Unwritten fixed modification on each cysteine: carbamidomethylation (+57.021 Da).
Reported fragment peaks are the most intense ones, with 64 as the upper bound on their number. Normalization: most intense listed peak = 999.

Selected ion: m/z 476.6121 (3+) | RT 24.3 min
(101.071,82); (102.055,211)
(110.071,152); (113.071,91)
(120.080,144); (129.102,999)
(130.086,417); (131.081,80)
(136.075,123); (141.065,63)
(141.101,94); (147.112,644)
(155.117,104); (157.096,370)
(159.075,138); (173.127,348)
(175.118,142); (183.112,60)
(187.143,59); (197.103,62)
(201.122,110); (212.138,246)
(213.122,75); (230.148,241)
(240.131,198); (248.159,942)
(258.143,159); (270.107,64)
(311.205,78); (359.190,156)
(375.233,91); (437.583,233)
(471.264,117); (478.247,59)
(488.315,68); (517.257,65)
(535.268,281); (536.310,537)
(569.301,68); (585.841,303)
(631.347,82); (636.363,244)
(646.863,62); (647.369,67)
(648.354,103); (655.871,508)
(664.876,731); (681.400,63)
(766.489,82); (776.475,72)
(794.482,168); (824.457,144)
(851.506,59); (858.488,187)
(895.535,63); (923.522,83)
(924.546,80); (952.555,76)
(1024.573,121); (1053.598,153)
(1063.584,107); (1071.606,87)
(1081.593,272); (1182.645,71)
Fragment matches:
147.112	y1+
248.159	y2+
478.247	y4+
535.268	y5+
648.354	y6+
858.488	y8+
1071.606	y10+
536.310	y10++
585.841	y11++
636.363	y12++
664.876	y13++
157.096	b2+
258.143	b3+
130.086	y1-NH3+
359.190	y3-H2O+
517.257	y5-H2O+
1053.598	y10-H2O+
655.871	y13-H2O++
240.131	b3-H2O+
129.102	a2+
230.148	a3+
131.081	internal GT-CO
141.065	internal GT-H2O
159.075	internal GT
173.127	internal TV-CO
183.112	internal TV-H2O
201.122	internal TV
102.055	E immonium
Possible sequences: {"VGTVGRPLIGTETK": "confident"}
Modified residues: none; Precursor mass error: +0.1 ppm; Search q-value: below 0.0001; Protein: Long-chain acyl-CoA synthetase 4 (U5TS58); Measured neutral mass: 1426.814 Da

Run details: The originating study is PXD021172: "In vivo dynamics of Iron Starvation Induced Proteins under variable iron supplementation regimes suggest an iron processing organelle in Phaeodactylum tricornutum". Sample source (organism): Phaeodactylum tricornutum. The protease used was trypsin. Instrument | Q Exactive Plus.